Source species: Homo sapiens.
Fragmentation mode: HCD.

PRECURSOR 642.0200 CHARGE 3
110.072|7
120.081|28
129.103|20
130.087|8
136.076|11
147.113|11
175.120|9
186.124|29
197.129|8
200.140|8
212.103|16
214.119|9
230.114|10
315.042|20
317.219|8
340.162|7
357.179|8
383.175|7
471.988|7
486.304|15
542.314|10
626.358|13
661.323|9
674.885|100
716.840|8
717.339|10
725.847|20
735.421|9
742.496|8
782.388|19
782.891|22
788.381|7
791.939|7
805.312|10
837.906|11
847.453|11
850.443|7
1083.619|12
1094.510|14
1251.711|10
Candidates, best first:
1. NVQSFPPAPEDKKPLTR 99%
PTMs: none
Calculated monoisotopic mass: 1923.0214 Da
Explained intensity: 47%
Species: Homo sapiens
Precursor neutral mass: 1923.038 Da
Order not fixed by the main ion series: N1-V2, S4-F5, P7-A8, P9-D11, P14-T16
Explained peaks: 120.08: imm(F), 175.12: y(1), 186.12: a(2), 214.12: b(2), 486.30: y(4), 542.31: y(9)^2, 626.36: y(11)^2, 674.89: y(12)^2, 742.50: y(6), 791.94: y(14)^2, 847.45: y(15)-NH3^2, 1083.62: y(9), 1251.71: y(11)